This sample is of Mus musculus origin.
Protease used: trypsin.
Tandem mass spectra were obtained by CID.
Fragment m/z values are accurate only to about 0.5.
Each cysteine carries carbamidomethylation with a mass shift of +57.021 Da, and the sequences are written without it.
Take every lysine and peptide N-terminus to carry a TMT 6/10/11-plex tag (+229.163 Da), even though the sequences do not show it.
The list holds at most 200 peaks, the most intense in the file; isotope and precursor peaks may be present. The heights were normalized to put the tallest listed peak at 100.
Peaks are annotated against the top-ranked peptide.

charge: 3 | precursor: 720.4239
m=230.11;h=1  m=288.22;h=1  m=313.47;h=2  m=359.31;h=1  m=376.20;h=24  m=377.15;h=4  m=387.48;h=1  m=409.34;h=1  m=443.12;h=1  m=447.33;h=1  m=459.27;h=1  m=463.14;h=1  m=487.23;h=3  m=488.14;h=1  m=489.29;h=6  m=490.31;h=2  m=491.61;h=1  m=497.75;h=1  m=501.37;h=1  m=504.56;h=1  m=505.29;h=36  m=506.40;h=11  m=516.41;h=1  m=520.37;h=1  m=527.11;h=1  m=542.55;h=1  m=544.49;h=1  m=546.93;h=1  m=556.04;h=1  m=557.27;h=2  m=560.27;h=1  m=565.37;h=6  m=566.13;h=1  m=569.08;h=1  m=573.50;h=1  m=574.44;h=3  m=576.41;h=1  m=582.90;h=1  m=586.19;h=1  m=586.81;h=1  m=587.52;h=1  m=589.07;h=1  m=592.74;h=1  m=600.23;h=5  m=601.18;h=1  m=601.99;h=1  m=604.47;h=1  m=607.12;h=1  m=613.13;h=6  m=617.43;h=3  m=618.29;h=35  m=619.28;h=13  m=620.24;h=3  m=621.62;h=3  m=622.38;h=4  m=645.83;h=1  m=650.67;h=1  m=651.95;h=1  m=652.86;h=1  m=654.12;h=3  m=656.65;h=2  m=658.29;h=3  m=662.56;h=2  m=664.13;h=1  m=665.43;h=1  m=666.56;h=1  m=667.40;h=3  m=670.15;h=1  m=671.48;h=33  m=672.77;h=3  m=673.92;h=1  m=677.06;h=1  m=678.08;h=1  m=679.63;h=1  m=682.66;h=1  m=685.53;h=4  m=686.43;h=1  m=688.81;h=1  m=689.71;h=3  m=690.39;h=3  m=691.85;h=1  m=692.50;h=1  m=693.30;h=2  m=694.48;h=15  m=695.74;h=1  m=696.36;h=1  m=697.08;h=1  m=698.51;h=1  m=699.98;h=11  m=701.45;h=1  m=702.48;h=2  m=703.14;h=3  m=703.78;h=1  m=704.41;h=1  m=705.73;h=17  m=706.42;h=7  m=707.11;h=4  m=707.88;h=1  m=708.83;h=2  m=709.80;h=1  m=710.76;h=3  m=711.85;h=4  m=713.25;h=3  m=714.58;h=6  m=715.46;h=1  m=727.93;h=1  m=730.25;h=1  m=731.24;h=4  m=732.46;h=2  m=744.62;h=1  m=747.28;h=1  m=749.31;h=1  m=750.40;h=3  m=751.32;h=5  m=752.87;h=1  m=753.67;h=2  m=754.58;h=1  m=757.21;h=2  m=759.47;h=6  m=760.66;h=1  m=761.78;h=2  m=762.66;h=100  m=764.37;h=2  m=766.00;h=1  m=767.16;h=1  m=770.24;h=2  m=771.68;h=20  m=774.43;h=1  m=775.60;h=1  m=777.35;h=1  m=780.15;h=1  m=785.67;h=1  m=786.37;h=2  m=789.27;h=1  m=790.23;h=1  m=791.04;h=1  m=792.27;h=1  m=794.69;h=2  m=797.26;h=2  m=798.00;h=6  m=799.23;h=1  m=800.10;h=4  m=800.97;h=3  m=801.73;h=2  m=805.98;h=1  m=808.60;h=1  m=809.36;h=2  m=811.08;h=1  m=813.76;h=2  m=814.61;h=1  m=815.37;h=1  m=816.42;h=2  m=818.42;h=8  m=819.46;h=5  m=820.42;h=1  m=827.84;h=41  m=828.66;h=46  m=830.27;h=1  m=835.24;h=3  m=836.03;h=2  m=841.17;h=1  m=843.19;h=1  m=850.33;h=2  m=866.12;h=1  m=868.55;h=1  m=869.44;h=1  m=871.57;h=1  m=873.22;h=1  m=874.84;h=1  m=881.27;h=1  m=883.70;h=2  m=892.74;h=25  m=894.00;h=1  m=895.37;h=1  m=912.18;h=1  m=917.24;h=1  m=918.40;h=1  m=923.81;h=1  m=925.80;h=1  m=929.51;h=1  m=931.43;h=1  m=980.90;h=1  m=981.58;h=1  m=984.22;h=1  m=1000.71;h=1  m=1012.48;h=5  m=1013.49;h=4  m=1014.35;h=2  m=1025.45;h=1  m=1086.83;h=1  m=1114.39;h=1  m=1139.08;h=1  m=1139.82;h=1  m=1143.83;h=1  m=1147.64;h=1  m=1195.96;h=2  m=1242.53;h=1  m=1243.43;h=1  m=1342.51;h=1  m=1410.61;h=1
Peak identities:
376.20 y1 +K
505.29 y2 +E
618.29 y3 +I
818.42 y5 +SI
574.44 y8^2+ +TEV
759.47 b5
1012.48 b8 +PGV
671.48 b11^2+ +TEV
771.68 b13^2+ +SI
827.84 b14^2+ +I
892.74 b15^2+ +E
487.23 y2-H2O
600.23 y3-H2O
705.73 b12-H2O^2+
762.66 b13-H2O^2+
377.15 y1 iso1
488.14 y2-H2O iso1
506.40 y2 iso1
601.18 y3-H2O iso1
619.28 y3 iso1
760.66 b5 iso1
819.46 y5 iso1
1013.49 b8 iso1
Possible identities:
1. ILESSPGVTEVSIIEK, firm, 99%
Modified residues: only the fixed ones
Molecular formula: C91[13C]8H169N19[15N]2O31
Mass error: -0.2 ppm
Intensity explained: 53%
Cleavages seen: 6 of 15
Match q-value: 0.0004
Neutral mass: 2158.250 Da